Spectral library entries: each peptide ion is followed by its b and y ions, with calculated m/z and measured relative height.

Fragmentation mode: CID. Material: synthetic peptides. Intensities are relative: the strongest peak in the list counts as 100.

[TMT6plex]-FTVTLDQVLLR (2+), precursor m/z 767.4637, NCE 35
628.414 / 100 "y_5"; 906.513 / 98 "b_6"; 1157.689 / 40 "y_10"; 957.573 / 30 "y_8";
1056.641 / 18 "y_9"; 577.355 / 17 "b_3"; 678.402 / 17 "b_4"; 1034.572 / 17 "b_7";
1133.640 / 15 "b_8"; 377.239 / 14 "b_1"; 478.286 / 14 "b_2"; 1246.724 / 14 "b_9";
791.486 / 12 "b_5"; 743.441 / 9 "y_6"; 856.525 / 8 "y_7"; 1359.808 / 8 "b_10";
401.287 / 2 "y_3"; 500.355 / 2 "y_4"; 288.203 / 1 "y_2"

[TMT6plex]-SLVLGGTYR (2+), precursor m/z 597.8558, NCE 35
529.355 / 100 "b_3"; 642.439 / 73 "b_4"; 666.357 / 64 "y_6"; 430.286 / 62 "b_2";
857.529 / 62 "b_7"; 765.425 / 61 "y_7"; 878.509 / 52 "y_8"; 553.273 / 46 "y_5";
317.202 / 38 "b_1"; 756.482 / 31 "b_6"; 1020.593 / 28 "b_8"; 699.460 / 27 "b_5";
175.119 / 11 "y_1"; 248.629 / 9 "y_4^2"; 496.251 / 9 "y_4"; 338.182 / 7 "y_2";
333.682 / 4 "y_6^2"; 439.230 / 3 "y_3"

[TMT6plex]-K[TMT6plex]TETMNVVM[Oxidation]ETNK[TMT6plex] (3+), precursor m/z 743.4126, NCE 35
631.863 / 100 "b_7^2"; 681.397 / 89 "b_8^2"; 582.328 / 53 "b_6^2"; 720.409 / 27 "y_4";
867.444 / 24 "y_5"; 591.366 / 23 "y_3"; 819.436 / 20 "b_10^2"; 490.319 / 15 "y_2";
754.914 / 15 "b_9^2"; 966.513 / 15 "y_6"; 926.981 / 11 "b_12^2"; 1163.649 / 11 "b_6";
869.960 / 10 "b_11^2"; 376.276 / 9 "y_1"; 525.307 / 8 "b_5^2"; 1262.718 / 6 "b_7";
344.742 / 4 "b_2^2"; 409.263 / 4 "b_3^2"; 459.787 / 3 "b_4^2"; 483.760 / 3 "y_6^2";
706.360 / 3 "y_10^2"; 918.566 / 3 "b_4"; 1361.786 / 3 "b_8"; 434.226 / 2 "y_5^2";
587.428 / 2 "b_1"; 590.316 / 2 "y_8^2"; 1049.607 / 2 "b_5"; 817.518 / 1 "b_3";
821.405 / 1 "y_12^2"; 1065.581 / 1 "y_7"; 1179.624 / 1 "y_8"; 1310.665 / 1 "y_9"

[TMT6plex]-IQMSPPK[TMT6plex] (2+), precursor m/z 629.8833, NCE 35
570.381 / 100 "y_3"; 689.385 / 86 "b_4"; 657.413 / 56 "y_4"; 471.313 / 55 "b_2";
376.276 / 54 "y_1"; 602.353 / 50 "b_3"; 343.254 / 41 "b_1"; 916.512 / 40 "y_6";
788.454 / 30 "y_5"; 473.328 / 27 "y_2"; 786.438 / 3 "b_5"; 883.491 / 1 "b_6"

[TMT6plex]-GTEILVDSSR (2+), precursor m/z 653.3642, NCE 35
957.545 / 100 "b_7"; 349.183 / 71 "y_3"; 743.450 / 32 "b_5"; 630.366 / 25 "b_4";
517.282 / 23 "b_3"; 842.518 / 23 "b_6"; 789.446 / 15 "y_7"; 676.362 / 9 "y_6";
1131.609 / 6 "b_9"; 464.210 / 5 "y_4"; 563.278 / 5 "y_5"; 918.489 / 5 "y_8";
287.192 / 4 "b_1"; 388.239 / 4 "b_2"; 1019.537 / 4 "y_9"; 1044.578 / 4 "b_8";
262.151 / 1 "y_2"

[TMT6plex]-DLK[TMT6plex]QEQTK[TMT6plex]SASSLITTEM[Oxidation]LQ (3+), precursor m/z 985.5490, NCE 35
1109.156 / 100 "b_14^2"; 964.502 / 95 "y_8"; 877.974 / 69 "y_14^2"; 1052.615 / 41 "b_13^2";
1274.725 / 39 "b_17^2"; 1348.243 / 30 "b_18^2"; 1159.680 / 18 "b_15^2"; 952.556 / 16 "b_11^2";
1404.785 / 16 "b_19^2"; 909.040 / 11 "b_10^2"; 830.006 / 10 "b_8^2"; 996.072 / 10 "b_12^2";
1210.204 / 10 "b_16^2"; 1305.725 / 8 "y_19^2"; 1200.699 / 7 "b_6"; 738.334 / 5 "y_6";
873.522 / 5 "b_9^2"; 345.197 / 3 "b_1"; 407.196 / 3 "y_3"; 536.824 / 3 "b_5^2";
943.598 / 3 "b_4"; 600.853 / 2 "b_6^2"; 815.539 / 2 "b_3"; 942.003 / 2 "y_15^2";
1072.640 / 2 "b_5"; 1138.566 / 2 "y_10"; 1296.635 / 2 "y_12"

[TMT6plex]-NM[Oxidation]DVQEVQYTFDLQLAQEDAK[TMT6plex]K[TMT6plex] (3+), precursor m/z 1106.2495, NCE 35
1356.236 / 100 "y_19^2"; 402.789 / 89 "y_3^2"; 1061.513 / 56 "b_7"; 1247.736 / 56 "y_7";
606.275 / 33 "b_3"; 804.571 / 33 "y_3"; 919.598 / 33 "y_4"; 962.445 / 33 "b_6";
1048.640 / 33 "y_5"; 1176.699 / 33 "y_6"; 1189.572 / 33 "b_8"; 1360.820 / 33 "y_8";
1471.236 / 33 "b_21^2"; 1715.778 / 33 "b_12"; 376.276 / 22 "y_1"; 680.914 / 22 "y_8^2";
705.344 / 22 "b_4"; 744.943 / 22 "y_9^2"; 833.402 / 22 "b_5"; 932.533 / 22 "y_12^2";
983.057 / 22 "y_13^2"; 1064.588 / 22 "y_14^2"; 1178.152 / 22 "y_16^2"; 1242.673 / 22 "y_17^2";
1306.702 / 22 "y_18^2"; 1352.635 / 22 "b_9"; 1488.879 / 22 "y_9"; 1716.990 / 22 "y_11";
460.302 / 11 "y_4^2"; 588.853 / 11 "y_6^2"; 624.372 / 11 "y_7^2"; 733.534 / 11 "y_2";
1128.617 / 11 "y_15^2"; 1413.750 / 11 "y_20^2"

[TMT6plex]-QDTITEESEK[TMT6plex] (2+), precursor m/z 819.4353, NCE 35
1165.615 / 100 "y_8"; 473.256 / 83 "b_2"; 951.483 / 52 "y_6"; 1280.642 / 41 "y_9";
592.350 / 38 "y_3"; 721.393 / 37 "y_4"; 687.387 / 29 "b_4"; 1046.520 / 29 "b_7";
788.435 / 28 "b_5"; 917.478 / 27 "b_6"; 1262.595 / 27 "b_9"; 376.276 / 26 "y_1";
574.303 / 24 "b_3"; 1064.567 / 23 "y_7"; 850.436 / 19 "y_5"; 358.229 / 18 "b_1";
505.318 / 6 "y_2"; 1133.552 / 5 "b_8"; 532.787 / 2 "y_7^2"; 476.245 / 1 "y_6^2"

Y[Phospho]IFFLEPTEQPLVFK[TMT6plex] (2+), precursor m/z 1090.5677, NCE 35
1287.751 / 100 "y_9"; 960.608 / 59 "y_6"; 376.276 / 48 "y_1"; 1416.794 / 46 "y_10";
832.549 / 44 "y_5"; 893.384 / 44 "b_6"; 990.437 / 27 "b_7"; 912.511 / 23 "y_13^2";
1348.586 / 20 "b_10"; 764.342 / 18 "b_5"; 1804.860 / 17 "b_14"; 523.344 / 16 "y_2";
838.977 / 16 "y_12^2"; 1529.878 / 16 "y_11"; 1220.527 / 15 "b_9"; 1190.698 / 14 "y_8";
644.379 / 12 "y_9^2"; 1445.639 / 12 "b_11"; 765.442 / 11 "y_11^2"; 504.189 / 10 "b_3";
735.497 / 10 "y_4"; 651.258 / 8 "b_4"; 708.900 / 8 "y_10^2"; 1937.099 / 8 "y_14";
545.329 / 7 "y_7^2"; 622.413 / 7 "y_3"; 1657.791 / 6 "b_13"; 357.121 / 5 "b_2";
1676.946 / 5 "y_12"

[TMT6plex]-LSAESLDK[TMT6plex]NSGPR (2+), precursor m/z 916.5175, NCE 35
887.526 / 100 "y_6"; 945.509 / 83 "b_7"; 830.482 / 19 "b_6"; 630.366 / 17 "b_4";
1489.781 / 17 "y_12"; 1202.669 / 14 "y_9"; 444.267 / 13 "y_6^2"; 601.838 / 13 "y_9^2";
829.462 / 11 "b_12^2"; 1657.916 / 11 "b_12"; 1002.553 / 8 "y_7"; 343.254 / 7 "b_1";
717.398 / 7 "b_5"; 745.394 / 6 "y_12^2"; 780.935 / 6 "b_11^2"; 1331.712 / 6 "y_10";
416.225 / 5 "y_4"; 430.286 / 5 "b_2"; 501.323 / 5 "b_3"; 558.322 / 4 "y_8^2";
1115.637 / 4 "y_8"; 1302.767 / 4 "b_8"; 1402.749 / 4 "y_11"; 530.268 / 3 "y_5";
1416.810 / 3 "b_9"; 1503.842 / 2 "b_10"; 1560.863 / 2 "b_11"; 501.780 / 1 "y_7^2";
708.909 / 1 "b_9^2"

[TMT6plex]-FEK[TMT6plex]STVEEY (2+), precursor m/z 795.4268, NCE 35
704.890 / 100 "b_8^2"; 640.282 / 79 "y_5"; 575.847 / 30 "b_6^2"; 526.313 / 28 "b_5^2";
1084.572 / 12 "y_7"; 506.281 / 10 "b_2"; 377.239 / 8 "b_1"; 475.789 / 6 "b_4^2";
1213.615 / 6 "y_8"; 1150.687 / 5 "b_6"; 1051.619 / 4 "b_5"; 1279.730 / 3 "b_7";
863.539 / 2 "b_3"; 950.571 / 1 "b_4"

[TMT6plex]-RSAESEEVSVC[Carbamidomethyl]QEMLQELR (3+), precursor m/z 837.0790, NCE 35
602.804 / 100 "b_9^2"; 1111.517 / 77 "b_17^2"; 509.754 / 70 "b_7^2"; 860.904 / 68 "b_13^2";
1206.561 / 66 "y_9"; 1046.530 / 57 "y_8"; 796.383 / 55 "b_12^2"; 926.424 / 52 "b_14^2";
732.354 / 50 "b_11^2"; 789.429 / 50 "y_6"; 559.288 / 48 "b_8^2"; 918.471 / 48 "y_7";
652.338 / 43 "b_10^2"; 658.388 / 41 "y_5"; 545.304 / 36 "y_4"; 983.448 / 36 "y_16^2";
1117.569 / 32 "b_8"; 603.784 / 27 "y_9^2"; 445.232 / 25 "b_6^2"; 1018.500 / 25 "b_7";
1392.661 / 25 "y_11"; 810.890 / 23 "y_13^2"; 288.203 / 20 "y_2"; 982.966 / 20 "b_15^2";
1168.059 / 18 "b_18^2"; 1303.669 / 18 "b_10"; 1305.629 / 18 "y_10"; 417.246 / 16 "y_3";
889.458 / 16 "b_6"; 673.383 / 14 "b_4"; 1204.601 / 14 "b_9"; 653.318 / 11 "y_10^2";
746.368 / 11 "y_12^2"; 337.195 / 9 "b_4^2"; 473.303 / 9 "b_2"; 523.769 / 9 "y_8^2";
544.340 / 9 "b_3"; 696.834 / 9 "y_11^2"; 1062.483 / 7 "y_18^2"; 273.156 / 5 "y_4^2";
329.698 / 5 "y_5^2"; 386.271 / 5 "b_1"; 760.415 / 5 "b_5"; 875.411 / 5 "y_14^2";
1491.729 / 5 "y_12"; 272.674 / 2 "b_3^2"; 380.711 / 2 "b_5^2"; 459.739 / 2 "y_7^2"

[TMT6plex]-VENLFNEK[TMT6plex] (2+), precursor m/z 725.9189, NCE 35
766.430 / 100 "y_4"; 685.408 / 75 "b_4"; 1122.599 / 70 "y_7"; 993.557 / 69 "y_6";
376.276 / 66 "y_1"; 458.281 / 57 "b_2"; 1075.562 / 54 "b_7"; 619.361 / 51 "y_3";
572.324 / 46 "b_3"; 832.477 / 40 "b_5"; 329.239 / 39 "b_1"; 879.514 / 33 "y_5";
505.318 / 26 "y_2"; 946.520 / 23 "b_6"; 497.282 / 2 "y_6^2"